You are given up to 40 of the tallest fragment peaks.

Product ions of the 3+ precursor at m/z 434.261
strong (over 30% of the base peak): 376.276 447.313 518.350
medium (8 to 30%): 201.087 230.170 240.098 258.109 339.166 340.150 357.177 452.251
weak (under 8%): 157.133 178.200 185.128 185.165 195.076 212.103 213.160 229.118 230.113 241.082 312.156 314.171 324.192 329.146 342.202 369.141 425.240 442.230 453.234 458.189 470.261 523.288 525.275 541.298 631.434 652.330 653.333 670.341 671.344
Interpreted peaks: 376.276: y1; 447.313: y2; 518.350: y3; 631.434: y4; 258.109: b2; 357.177: b3; 470.261: b4; 541.298: b5; 670.341: b6; 240.098: b2-H2O; 241.082: b2-NH3; 339.166: b3-H2O; 340.150: b3-NH3; 452.251: b4-H2O; 453.234: b4-NH3; 523.288: b5-H2O; 652.330: b6-H2O; 230.113: a2; 157.133: int(LA-CO); 185.128: int(LA); 185.165: int(VL-CO); 201.087: int(AE); 213.160: int(VL); 229.118: int(EV); 314.171: int(LAE); 324.192: int(EVL-H2O); 342.202: int(EVL); 230.170: cleaved tag
Top candidate: QEVLAELAAK[TMT6plex]
Certainty: firm, 99%
Calculated mass: 1299.7601 Da
Share of listed intensity explained: 90%
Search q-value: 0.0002
Protein: Alanine aminotransferase 1 (Gpt, Q8QZR5)
Measured neutral mass: 1299.761 Da
Residues the ladder does not order: Q1-E2

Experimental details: Species: Mus musculus. Sample details: run type: fraction series; material: liver; genotype: Hlcs floxed; time: 24 h fasted; tmt mix: eGFP-injected control and iCre-injected Hlcs liver knockout; fraction: 19. The peptides result from digestion with trypsin. MS/MS on Orbitrap Fusion Lumos, fragmentation by HCD.